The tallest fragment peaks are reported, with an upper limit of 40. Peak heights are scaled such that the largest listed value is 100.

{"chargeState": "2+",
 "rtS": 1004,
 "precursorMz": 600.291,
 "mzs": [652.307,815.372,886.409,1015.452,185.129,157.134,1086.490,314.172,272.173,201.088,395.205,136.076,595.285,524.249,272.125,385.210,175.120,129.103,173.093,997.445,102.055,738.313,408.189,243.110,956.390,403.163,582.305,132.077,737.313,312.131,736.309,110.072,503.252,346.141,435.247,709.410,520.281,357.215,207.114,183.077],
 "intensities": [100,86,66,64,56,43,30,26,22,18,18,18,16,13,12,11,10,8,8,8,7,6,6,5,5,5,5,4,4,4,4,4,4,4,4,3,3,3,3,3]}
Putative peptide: LAEAYGAEGYR 0.99
Modifications: none | Matched intensity: 86% | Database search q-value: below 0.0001 | From protein: Acetolactate synthase (ilvB-2, Q3V892) | Protein positions: 504-514 | Species: Nitratidesulfovibrio vulgaris | Precursor neutral mass: 1198.567 Da | Order not fixed by the main ion series: G9-Y10
Annotation:
652.307  y6
815.372  y7
886.409  y8
1015.452  y9
185.129  b2
157.134  a2
1086.490  y10
314.172  b3
201.088  int. AE
395.205  y3
136.076  imm. Y
595.285  y5
524.249  y4
272.125  int. AEA
385.210  b4
175.120  y1
173.093  int. AE-CO
997.445  y9-H2O
102.055  imm. E
408.189  y7(2+)
357.215  a4
183.077  int. AE-H2O

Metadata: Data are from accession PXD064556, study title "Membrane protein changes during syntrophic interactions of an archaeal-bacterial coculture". The study covers Nitratidesulfovibrio vulgaris str. Hildenborough and Methanococcus maripaludis S2. Sample details: material: whole cells; medium: CCMA medium, anaerobic, 37 °C; time: stationary phase. Digestion: trypsin. Fragmentation by HCD; spectra measured on Orbitrap Exploris 480.